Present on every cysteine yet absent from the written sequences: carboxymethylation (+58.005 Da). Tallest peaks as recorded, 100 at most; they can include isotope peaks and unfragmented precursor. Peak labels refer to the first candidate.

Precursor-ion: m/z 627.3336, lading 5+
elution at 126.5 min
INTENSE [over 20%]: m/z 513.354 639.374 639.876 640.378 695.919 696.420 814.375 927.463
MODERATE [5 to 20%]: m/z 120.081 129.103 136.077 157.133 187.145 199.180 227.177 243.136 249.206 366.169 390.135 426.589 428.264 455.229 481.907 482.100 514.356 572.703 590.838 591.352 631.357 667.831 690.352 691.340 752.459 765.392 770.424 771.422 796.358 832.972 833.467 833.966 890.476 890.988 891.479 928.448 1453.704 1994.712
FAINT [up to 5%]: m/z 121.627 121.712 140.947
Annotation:
mz,ion
513.354,y4
590.838,y10^2+
639.374,y11^2+
426.589,y11^3+
695.919,y12^2+
752.459,y13^2+
832.972,y14^2+
890.476,y15^2+
366.169,b8^2+
814.375,b9
927.463,b10
928.448,b18^2+
796.358,b9-18
455.229,b10-18^2+
199.180,LL-28 internal
227.177,LL internal
243.136,LE internal
390.135,LDC internal
514.356,y4 M+1
639.876,y11^2+ M+1
640.378,y11^2+ M+2
696.420,y12^2+ M+1
833.467,y14^2+ M+1
833.966,y14^2+ M+2
Shortlist: {"KDGNASGTT(-18.01)LLEALDCILPPTRPTDKPLR": "doubtful", "KD(-18.01)GNASGTTLLEALDCILPPTRPTDKPLR": "doubtful", "KDGNASGT(-18.01)TLLEALDCILPPTRPTDKPLR": "doubtful", "KDGNAS(-18.01)GTTLLEALDCILPPTRPTDKPLR": "doubtful"}
Too few site-determining ions to place the modification firmly.
Measured neutral mass: 3131.632 Da

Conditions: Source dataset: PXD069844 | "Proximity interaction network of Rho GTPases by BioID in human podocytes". Organism of origin: Homo sapiens. Conditions of this sample: material: immortalized podocytes, streptavidin pulldown; treatment: BioID bait Rac1; genotype: wild type. Digestion protease: trypsin. MS/MS acquired on Orbitrap Fusion.